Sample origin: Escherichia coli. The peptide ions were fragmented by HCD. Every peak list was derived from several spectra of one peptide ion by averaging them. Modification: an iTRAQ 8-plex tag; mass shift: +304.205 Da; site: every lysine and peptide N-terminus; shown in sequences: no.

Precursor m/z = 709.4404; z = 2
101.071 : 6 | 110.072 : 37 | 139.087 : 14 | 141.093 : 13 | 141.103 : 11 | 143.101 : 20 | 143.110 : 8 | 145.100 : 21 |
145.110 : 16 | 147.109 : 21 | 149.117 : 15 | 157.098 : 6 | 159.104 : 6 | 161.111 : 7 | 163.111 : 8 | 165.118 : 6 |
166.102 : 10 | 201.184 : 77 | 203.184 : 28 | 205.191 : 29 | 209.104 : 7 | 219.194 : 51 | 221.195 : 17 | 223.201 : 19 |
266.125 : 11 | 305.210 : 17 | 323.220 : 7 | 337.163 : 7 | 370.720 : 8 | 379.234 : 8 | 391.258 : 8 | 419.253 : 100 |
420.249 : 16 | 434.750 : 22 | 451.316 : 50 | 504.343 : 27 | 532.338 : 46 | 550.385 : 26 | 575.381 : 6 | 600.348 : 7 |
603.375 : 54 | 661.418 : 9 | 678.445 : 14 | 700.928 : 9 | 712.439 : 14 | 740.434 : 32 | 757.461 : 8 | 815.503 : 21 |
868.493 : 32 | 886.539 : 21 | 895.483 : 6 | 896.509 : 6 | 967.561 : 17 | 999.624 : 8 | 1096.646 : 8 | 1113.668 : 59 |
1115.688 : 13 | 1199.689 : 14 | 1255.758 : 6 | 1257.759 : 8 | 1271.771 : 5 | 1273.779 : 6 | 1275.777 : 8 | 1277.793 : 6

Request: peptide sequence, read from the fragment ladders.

The precursor appears at m/z 709.4404 with charge 2+; its neutral mass is 1416.866 Da.

y series, read from the C-terminus, starting from water plus a proton (19.018):
y1 451.316: +432.298 = K(+304.21)
y2 550.385: +99.069 = V
y3 678.445: +128.060 = Q
y4 815.503: +137.058 = H
y5 886.539: +71.036 = A
y6 999.624: +113.085 = L/I
From: last y ion; to: whole peptide (MH+); difference: 418.25 = N with the terminal +304.21

b series, reading in from the N-terminus, initial value a proton (1.007):
b1 419.253: +418.246 = N with the terminal +304.21
b2 532.338: +113.085 = L/I
b3 603.375: +71.037 = A
b4 740.434: +137.059 = H
b5 868.493: +128.059 = Q
b6 967.561: +99.068 = V
Whole peptide (MH+, less water) minus the last b ion: 432.30 = K(+304.21)

Result: NIAHQVK, 1416.866 Da (calculated). The masses do not tell L from I, so that choice is not read from the ladders.

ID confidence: 0.99
Fragment assignments:
451.316	y1
550.385	y2
678.445	y3
815.503	y4
886.539	y5
999.624	y6
419.253	b1
532.338	b2
603.375	b3
740.434	b4
370.720	b4^2
868.493	b5
434.750	b5^2
967.561	b6
661.418	y3-NH3
391.258	a1
504.343	a2
575.381	a3
712.439	a4
700.928	precursor-NH3^2
209.104	AH internal
266.125	HQ internal
337.163	AHQ internal
101.071	Imm-Q
110.072	Imm-H
305.210	cleaved tag
420.249	b1 isotope